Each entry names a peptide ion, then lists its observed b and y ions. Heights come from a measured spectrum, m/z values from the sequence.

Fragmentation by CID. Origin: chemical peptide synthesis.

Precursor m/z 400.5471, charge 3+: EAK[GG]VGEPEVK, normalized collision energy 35
147.1128 4 y1
188.1155 2 y3²⁺
236.6419 32 y4²⁺
246.1812 6 y2
271.6503 2 b4²⁺
300.1610 1 b5²⁺
301.1632 3 y5²⁺
329.6740 18 y6²⁺
364.6823 2 b6²⁺
375.2238 5 y3
379.2082 5 y7²⁺
472.2766 100 y4
477.7300 4 b8²⁺
500.2771 4 y8²⁺
527.2642 3 b9²⁺
535.7957 14 y9²⁺
542.2933 6 b4
601.3192 8 y5
658.3406 27 y6
728.3574 1 b6

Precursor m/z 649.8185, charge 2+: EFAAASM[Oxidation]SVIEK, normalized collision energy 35
276.1554 11 y2
277.1183 5 b2
348.1554 7 b3
389.2395 21 y3
405.2073 2 y7²⁺
419.1925 6 b4
440.7259 3 y8²⁺
476.2444 11 y9²⁺
488.3079 10 y4
490.2296 11 b5
511.7630 16 y10²⁺
575.3399 21 y5
577.2617 7 b6
585.2972 21 y11²⁺
722.3753 18 y6
724.2971 6 b7
809.4073 100 y7
811.3291 8 b8
880.4445 69 y8
910.3975 10 b9
951.4816 29 y9
1022.5187 22 y10
1023.4816 17 b10
1152.5242 8 b11
1169.5870 2 y11

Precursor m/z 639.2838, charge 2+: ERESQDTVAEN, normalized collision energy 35
262.1034 11 y2
286.1510 4 b2
333.1405 31 y3
415.1936 3 b3
432.2089 8 y4
473.2173 8 b8²⁺
508.7358 4 b9²⁺
573.2571 88 b10²⁺
574.7626 12 y10²⁺
630.2842 100 b5
648.2835 2 y6
745.3111 9 b6
846.3588 11 b7
945.4272 69 b8
1016.4644 54 b9
1145.5070 22 b10

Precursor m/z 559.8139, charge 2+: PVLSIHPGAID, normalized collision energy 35
197.1284 26 b2
247.1288 2 y2
310.2125 11 b3
324.1974 1 b6²⁺
397.2445 8 b4
401.2345 1 b8²⁺
436.7531 27 b9²⁺
461.7533 2 y9²⁺
472.2402 43 y5
493.2951 47 b10²⁺
510.3286 5 b5
511.2875 4 y10²⁺
609.2991 14 y6
647.3875 30 b6
722.3832 12 y7
744.4403 1 b7
801.4617 2 b8
809.4152 39 y8
872.4988 8 b9
922.4993 100 y9
985.5829 2 b10
1021.5677 7 y10

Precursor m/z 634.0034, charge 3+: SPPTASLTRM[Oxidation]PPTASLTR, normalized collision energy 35
421.7402 4 y8²⁺
454.2296 1 b5
456.2509 1 b9²⁺
529.7686 6 b10²⁺
541.2617 1 b6
547.3198 1 y5
573.3084 25 y10²⁺
578.2950 2 b11²⁺
623.8323 8 y11²⁺
648.3675 1 y6
654.3457 1 b7
677.3452 1 b13²⁺
680.3743 3 y12²⁺
723.8903 9 y13²⁺
745.4203 2 y7
755.3934 1 b8
759.4089 3 y14²⁺
809.9327 9 y15²⁺
842.4730 5 y8
858.4591 100 y16²⁺
1058.5299 1 b10

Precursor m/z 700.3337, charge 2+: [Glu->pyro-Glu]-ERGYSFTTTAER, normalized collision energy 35
268.1404 13 b2
304.1616 2 y2
325.1619 3 b3
375.1987 6 y3
412.1903 3 b7²⁺
476.2463 10 y4
488.2252 3 b4
513.2380 2 b9²⁺
575.2573 6 b5
577.2940 19 y5
678.3417 100 y6
722.3256 11 b6
823.3734 9 b7
825.4101 26 y7
912.4421 33 y8
924.4210 7 b8
1025.4686 8 b9
1075.5055 6 y9
1096.5059 12 b10
1132.5270 34 y10
1225.5483 37 b11

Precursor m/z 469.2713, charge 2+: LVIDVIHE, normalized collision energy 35
213.1598 36 b2
285.1194 3 y2
326.2438 4 b3
363.1951 6 y6²⁺
395.7447 2 b7²⁺
398.2034 6 y3
441.2708 8 b4
497.2718 4 y4
540.3392 4 b5
612.2988 16 y5
653.4232 2 b6
725.3828 100 y6
790.4822 2 b7
824.4512 2 y7

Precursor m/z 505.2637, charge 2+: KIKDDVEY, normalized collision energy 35
182.0812 47 y1
242.1863 7 b2
243.1577 2 b4²⁺
300.6712 1 b5²⁺
311.1237 10 y2
350.2054 5 b6²⁺
370.2813 8 b3
410.1922 5 y3
414.7267 100 b7²⁺
441.2162 2 y7²⁺
485.3082 17 b4
525.2191 3 y4
600.3351 19 b5
640.2460 2 y5
699.4036 56 b6
768.3410 19 y6
828.4462 81 b7
881.4251 29 y7

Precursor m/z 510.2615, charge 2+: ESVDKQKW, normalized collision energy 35
205.0972 74 y1
217.0819 6 b2
316.1503 10 b3
333.1921 13 y2
344.1690 29 b6²⁺
402.2242 13 y6²⁺
408.2165 87 b7²⁺
431.1772 10 b4
445.7402 26 y7²⁺
461.2507 100 y3
559.2722 29 b5
687.3308 39 b6
704.3726 32 y5
803.4410 10 y6
815.4258 97 b7

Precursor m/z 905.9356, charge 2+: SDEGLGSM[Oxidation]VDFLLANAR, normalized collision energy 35
332.1089 1 b3
360.1990 27 y3
389.1303 6 b4
431.2361 69 y4
460.2534 1 y8²⁺
502.2144 23 b5
544.3202 77 y5
559.2358 7 b6
583.3054 1 y10²⁺
646.2679 11 b7
655.3321 2 y12²⁺
657.4042 45 y6
711.8741 15 y13²⁺
740.3848 51 y14²⁺
793.3033 18 b8
804.4727 56 y7
862.4196 1 y16²⁺
892.3717 25 b9
919.4996 68 y8
1007.3986 26 b10
1018.5680 46 y9
1154.4670 19 b11
1165.6034 30 y10
1252.6354 33 y11
1267.5511 42 b12
1309.6569 100 y12
1380.6351 43 b13
1422.7410 4 y13
1451.6722 27 b14
1479.7625 4 y14
1565.7152 6 b15
1636.7523 6 b16

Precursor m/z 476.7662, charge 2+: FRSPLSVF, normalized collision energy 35
166.0863 41 y1
265.1547 12 y2
304.1768 4 b2
344.6925 2 b6²⁺
352.1867 4 y3
391.2088 2 b3
394.2267 72 b7²⁺
562.3235 2 y5
601.3456 14 b5
649.3555 6 y6
688.3777 23 b6
787.4461 100 b7